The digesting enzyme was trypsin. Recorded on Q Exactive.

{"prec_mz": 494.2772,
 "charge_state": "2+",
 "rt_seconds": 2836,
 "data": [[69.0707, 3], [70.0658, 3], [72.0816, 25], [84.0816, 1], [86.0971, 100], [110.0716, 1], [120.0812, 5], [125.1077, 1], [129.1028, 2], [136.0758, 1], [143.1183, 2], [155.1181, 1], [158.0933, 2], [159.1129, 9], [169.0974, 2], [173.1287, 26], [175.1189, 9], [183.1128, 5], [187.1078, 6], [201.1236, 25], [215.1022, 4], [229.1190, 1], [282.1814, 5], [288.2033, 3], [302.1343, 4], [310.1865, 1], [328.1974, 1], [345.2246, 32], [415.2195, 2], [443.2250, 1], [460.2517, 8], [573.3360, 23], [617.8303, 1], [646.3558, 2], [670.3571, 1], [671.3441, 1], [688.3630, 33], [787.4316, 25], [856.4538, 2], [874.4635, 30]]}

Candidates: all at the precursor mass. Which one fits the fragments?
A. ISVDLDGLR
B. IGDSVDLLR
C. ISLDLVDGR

Candidate A, ISVDLDGLR.

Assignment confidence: 0.99
Annotated peaks: imm(L/I) 86.0971; y6 688.3630; y3 345.2246; y8 874.4635; a2 173.1287; y7 787.4316; b2 201.1236; imm(V) 72.0816; y5 573.3360; y1 175.1189; internal-SV-CO 159.1129; y4 460.2517; internal-SV 187.1078; b3-H2O 282.1814; b2-H2O 183.1128; internal-VD 215.1022; internal-SVD 302.1343; y2 288.2033; y8-H2O 856.4538; y1-NH3 158.0933; b4 415.2195; internal-SV-H2O 169.0974; internal-DL 229.1190; y3-NH3 328.1974; y4-NH3 443.2250; y6-H2O 670.3571